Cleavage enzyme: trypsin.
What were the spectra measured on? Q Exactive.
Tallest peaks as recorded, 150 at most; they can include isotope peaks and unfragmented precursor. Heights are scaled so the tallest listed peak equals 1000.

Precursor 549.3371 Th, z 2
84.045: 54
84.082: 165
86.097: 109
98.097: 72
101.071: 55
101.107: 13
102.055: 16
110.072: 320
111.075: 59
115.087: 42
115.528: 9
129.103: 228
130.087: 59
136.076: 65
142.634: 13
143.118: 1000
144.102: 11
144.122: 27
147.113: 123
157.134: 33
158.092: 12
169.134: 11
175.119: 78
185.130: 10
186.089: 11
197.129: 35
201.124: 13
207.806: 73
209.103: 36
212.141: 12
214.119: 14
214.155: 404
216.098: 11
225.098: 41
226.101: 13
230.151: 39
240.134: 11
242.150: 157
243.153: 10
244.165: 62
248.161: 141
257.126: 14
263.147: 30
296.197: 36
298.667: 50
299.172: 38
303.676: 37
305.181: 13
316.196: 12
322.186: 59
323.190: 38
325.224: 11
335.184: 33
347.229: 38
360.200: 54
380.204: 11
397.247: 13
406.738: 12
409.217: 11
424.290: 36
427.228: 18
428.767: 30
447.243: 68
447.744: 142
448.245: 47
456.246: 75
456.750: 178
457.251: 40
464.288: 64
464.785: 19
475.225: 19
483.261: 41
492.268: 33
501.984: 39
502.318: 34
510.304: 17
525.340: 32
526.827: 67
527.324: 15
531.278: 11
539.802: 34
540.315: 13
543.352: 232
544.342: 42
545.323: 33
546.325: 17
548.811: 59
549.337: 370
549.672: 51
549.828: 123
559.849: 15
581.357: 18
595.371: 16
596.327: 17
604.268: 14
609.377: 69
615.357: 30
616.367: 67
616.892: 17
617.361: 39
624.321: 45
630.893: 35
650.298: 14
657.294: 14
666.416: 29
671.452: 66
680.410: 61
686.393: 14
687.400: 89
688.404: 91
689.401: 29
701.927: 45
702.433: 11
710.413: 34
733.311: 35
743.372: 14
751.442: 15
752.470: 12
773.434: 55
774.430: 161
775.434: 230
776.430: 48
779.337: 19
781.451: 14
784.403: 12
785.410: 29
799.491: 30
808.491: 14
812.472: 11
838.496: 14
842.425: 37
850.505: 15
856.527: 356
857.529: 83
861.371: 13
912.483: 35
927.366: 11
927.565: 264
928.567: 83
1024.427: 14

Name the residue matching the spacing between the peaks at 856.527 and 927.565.
The gap amounts to 71.038; the matching residue is alanine (A) at residue mass 71.037.

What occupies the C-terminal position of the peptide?
Lysine, i.e. K.

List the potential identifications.
(cam)-IAGQKPVVTK (0.85); else none of these (0.15)

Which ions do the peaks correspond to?
84.045 = immonium Q-NH3, 84.082 = immonium K-NH3, 86.097 = immonium L/I, 101.071 = immonium Q, 101.107 = immonium K, 129.103 = y1-H2O, 130.087 = y1-NH3, 143.118 = a1, 144.122 = a1 isotope, 147.113 = y1, 158.092 = int GQ-CO, 169.134 = int PV-CO, 186.089 = int GQ, 197.129 = int PV, 201.124 = int VT, 214.155 = a2, 230.151 = y2-H2O, 242.150 = b2, 243.153 = b2 isotope, 248.161 = y2, 257.126 = int AGQ, 296.197 = int PVV, 325.224 = int KPV, 347.229 = y3, 397.247 = int PVVT, 409.217 = b4-H2O, 424.290 = int KPVV, 427.228 = b4, 428.767 = y8 2+, 464.288 = y9 2+, 464.785 = y9 2+ isotope, 525.340 = y5-H2O, 543.352 = y5, 549.337 = p 2+, 671.452 = y6, 751.442 = b7, 856.527 = y8, 857.529 = y8 isotope, 927.565 = y9, 928.567 = y9 isotope

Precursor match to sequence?
Expected m/z 549.3375; deviation -0.7 ppm.

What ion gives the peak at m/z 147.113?
You are looking at y1 at m/z 147.113, which corresponds to the last residue (K), charge 1+.